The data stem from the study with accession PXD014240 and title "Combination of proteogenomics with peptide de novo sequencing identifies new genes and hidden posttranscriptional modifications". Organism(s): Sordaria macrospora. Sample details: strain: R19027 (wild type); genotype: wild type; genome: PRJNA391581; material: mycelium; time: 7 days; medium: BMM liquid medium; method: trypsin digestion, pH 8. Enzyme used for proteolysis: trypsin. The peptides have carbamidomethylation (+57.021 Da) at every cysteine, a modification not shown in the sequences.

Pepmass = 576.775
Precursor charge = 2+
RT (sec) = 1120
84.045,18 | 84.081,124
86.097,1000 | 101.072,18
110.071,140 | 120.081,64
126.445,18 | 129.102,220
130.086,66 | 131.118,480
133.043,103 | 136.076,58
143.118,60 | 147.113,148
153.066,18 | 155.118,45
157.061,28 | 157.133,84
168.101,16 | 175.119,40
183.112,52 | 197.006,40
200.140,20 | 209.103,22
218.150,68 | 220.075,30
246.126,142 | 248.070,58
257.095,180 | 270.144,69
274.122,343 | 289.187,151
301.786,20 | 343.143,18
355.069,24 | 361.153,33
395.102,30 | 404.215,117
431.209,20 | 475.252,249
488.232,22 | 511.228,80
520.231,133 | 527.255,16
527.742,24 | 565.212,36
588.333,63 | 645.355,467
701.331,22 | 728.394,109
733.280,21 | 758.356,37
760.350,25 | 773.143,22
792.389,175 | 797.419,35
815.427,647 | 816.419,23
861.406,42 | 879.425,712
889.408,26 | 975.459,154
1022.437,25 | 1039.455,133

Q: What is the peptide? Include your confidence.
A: {"ICSM(ox)GLADAAK": 0.99}

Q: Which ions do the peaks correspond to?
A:
84.081: K-NH3 immonium
86.097: L/I immonium
129.102: y1-H2O
130.086: y1-NH3
133.043: C(cam) immonium
147.113: y1
200.140: y2-H2O
218.150: y2
220.075: internal CS-CO
246.126: a2
248.070: internal CS
274.122: b2
289.187: y3
343.143: b3-H2O
361.153: b3
395.102: internal CSM(ox)
404.215: y4
431.209: y9-H2O^2
475.252: y5
488.232: y10-CH4SO^2
511.228: y10-H2O^2
520.231: y10^2
565.212: b5
588.333: y6
645.355: y7
728.394: y8-CH4SO
792.389: y8
815.427: y9-CH4SO
861.406: y9-H2O
879.425: y9
975.459: y10-CH4SO
1022.437: y10-NH3
1039.455: y10

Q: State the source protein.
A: Bifunctional cytochrome P450/NADPH--P450 reductase (SMACR_07143, A0A8S8ZDS1), residues 620 to 630.

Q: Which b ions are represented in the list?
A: b2, b3 and b5.